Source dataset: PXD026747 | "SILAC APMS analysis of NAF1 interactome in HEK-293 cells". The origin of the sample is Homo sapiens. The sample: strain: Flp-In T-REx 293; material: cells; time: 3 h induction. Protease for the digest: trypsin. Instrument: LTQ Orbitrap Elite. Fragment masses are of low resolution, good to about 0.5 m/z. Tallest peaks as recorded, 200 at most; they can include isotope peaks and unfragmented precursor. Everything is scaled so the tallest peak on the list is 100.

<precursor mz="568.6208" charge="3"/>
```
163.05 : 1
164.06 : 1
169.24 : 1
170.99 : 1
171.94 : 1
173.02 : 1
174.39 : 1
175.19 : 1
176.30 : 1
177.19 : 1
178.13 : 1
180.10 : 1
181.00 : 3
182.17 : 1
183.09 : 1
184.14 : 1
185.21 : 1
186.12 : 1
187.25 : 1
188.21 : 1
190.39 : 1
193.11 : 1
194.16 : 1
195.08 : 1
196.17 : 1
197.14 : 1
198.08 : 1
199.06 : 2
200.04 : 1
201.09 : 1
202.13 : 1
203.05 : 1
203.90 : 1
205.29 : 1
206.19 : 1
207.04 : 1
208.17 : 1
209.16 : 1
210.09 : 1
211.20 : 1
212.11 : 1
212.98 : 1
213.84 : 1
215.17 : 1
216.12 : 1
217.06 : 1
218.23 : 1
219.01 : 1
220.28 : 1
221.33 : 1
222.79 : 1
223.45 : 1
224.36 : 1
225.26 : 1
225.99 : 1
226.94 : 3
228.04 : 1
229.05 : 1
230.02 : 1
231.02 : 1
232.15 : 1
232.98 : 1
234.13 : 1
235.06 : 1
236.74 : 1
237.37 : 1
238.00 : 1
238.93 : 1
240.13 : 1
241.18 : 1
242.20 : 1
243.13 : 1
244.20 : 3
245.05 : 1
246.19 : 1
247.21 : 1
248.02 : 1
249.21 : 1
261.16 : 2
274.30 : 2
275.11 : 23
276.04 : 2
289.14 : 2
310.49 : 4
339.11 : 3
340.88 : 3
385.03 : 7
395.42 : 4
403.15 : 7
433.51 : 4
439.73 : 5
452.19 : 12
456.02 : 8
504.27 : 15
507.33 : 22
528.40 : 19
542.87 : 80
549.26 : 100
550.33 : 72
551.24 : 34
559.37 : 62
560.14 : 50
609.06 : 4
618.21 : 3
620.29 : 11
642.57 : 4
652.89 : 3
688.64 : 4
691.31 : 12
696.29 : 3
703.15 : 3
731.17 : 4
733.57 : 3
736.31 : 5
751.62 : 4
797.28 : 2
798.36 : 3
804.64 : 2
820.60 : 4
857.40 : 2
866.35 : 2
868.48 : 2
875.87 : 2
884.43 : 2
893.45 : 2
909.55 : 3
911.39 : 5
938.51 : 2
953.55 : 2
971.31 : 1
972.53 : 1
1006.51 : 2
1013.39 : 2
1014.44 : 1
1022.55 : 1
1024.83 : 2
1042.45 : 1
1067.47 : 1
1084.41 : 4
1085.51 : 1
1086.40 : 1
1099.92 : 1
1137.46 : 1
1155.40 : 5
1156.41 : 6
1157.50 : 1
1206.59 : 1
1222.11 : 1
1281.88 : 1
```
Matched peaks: y1 +R(+6) at 181.00; y4 +GTI at 452.19; y5 +P at 549.26; y5^2 at 275.11; y6 +A at 620.29; y7 +A at 691.31; b9 at 884.43; b10 +E at 1013.39; b10^2 at 507.33; b11 +A at 1084.41; b11^2 at 542.87; b12 +A at 1155.40; b10 iso1 at 1014.44; b11 iso1 at 1085.51
Proposed peptide: AMIGHTDSAEAAPGTIR(+6), probability 99%
PTMs: a heavy SILAC label on R17
Error: +0.1 ppm
Backbone bonds with an ion: 6 of 16
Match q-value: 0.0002
Protein: Nucleoside diphosphate kinase, mitochondrial (NME4, O00746)
Measured neutral mass: 1702.841 Da
Residues whose order the peaks leave open: A1-A9, G14-I16